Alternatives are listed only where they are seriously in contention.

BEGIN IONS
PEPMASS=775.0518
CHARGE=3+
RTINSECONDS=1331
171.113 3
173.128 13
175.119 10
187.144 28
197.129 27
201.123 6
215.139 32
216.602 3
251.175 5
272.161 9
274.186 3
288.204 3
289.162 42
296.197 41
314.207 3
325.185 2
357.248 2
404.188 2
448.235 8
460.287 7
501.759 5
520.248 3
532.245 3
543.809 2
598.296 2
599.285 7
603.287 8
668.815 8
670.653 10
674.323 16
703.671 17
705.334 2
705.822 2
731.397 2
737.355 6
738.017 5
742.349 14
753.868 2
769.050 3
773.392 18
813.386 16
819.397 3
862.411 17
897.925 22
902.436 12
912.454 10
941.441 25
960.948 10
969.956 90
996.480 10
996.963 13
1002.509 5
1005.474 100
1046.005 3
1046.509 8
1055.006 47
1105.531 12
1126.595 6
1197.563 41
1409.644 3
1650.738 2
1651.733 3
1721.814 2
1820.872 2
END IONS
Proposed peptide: LTVAGSASARPN(deam)GTHEVAAQDGGR
Reliability: 99%
Mods: deamidation on N12
Formula: C94H155N33O36
Calculated monoisotopic mass: 2322.1312 Da
Explained intensity: 86%
Bonds covered: 19 of 23
Protein: Enzyme putative FAD/NAD(P)-binding domain (FRAAL4528, Q0RH63)
Residues: 156-179
Taxon: Frankia alni
Neutral mass: 2322.134 Da
Order not shown by the fragments: S8-R10, P11-N12, G13-T14
Fragment annotation:
- y(1), 175.119
- y(3), 289.162
- y(4), 404.188
- y(5), 532.245
- y(6), 603.287
- y(7), 674.323
- y(8), 773.392
- y(9), 902.436
- y(10)^2, 520.248
- y(12), 1197.563
- y(12)^2, 599.285
- y(14), 1409.644
- y(14)^2, 705.334
- y(17)^2, 862.411
- y(18)^2, 897.925
- y(19)^2, 941.441
- y(20)^2, 969.956
- y(21)^2, 1005.474
- y(21)^3, 670.653
- y(22)^2, 1055.006
- y(22)^3, 703.671
- y(23)^2, 1105.531
- y(23)^3, 737.355
- b(2), 215.139
- b(3), 314.207
- b(12), 1126.595
- b(22)^2, 1046.509
- y(20)-H2O^2, 960.948
- y(21)-H2O^2, 996.480
- y(21)-NH3^2, 996.963
- y(22)-H2O^2, 1046.005
- b(2)-H2O, 197.129
- b(3)-H2O, 296.197
- a(2), 187.144
- precursor-H2O^3, 769.050
- internal-VA, 171.113
- internal-TV-CO, 173.128
- internal-TV, 201.123
- internal-TVA, 272.161

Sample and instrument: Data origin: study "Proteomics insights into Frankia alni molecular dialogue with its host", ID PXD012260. The material is from Frankia alni ACN14a. The sample: strain: ACN14a. Protease: trypsin. Instrument: Q Exactive.